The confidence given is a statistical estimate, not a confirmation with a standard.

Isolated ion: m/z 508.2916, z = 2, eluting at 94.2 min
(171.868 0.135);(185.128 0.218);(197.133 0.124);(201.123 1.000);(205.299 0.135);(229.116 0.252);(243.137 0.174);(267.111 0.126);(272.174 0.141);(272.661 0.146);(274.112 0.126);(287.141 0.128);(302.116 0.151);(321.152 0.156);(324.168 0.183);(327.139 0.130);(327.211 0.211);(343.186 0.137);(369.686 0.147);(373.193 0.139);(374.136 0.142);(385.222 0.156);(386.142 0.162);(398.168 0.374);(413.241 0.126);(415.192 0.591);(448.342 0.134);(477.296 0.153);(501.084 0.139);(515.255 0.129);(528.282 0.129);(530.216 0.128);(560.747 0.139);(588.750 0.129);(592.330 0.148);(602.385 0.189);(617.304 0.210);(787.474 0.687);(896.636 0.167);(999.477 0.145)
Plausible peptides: not identified

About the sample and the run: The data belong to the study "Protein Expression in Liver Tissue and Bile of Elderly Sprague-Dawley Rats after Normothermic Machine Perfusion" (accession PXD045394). Sampled organism(s): Rattus norvegicus. Sample conditions: strain: Sprague-Dawley; material: liver tissue. Proteolysis: trypsin. The experiment used impact II as its mass spectrometer.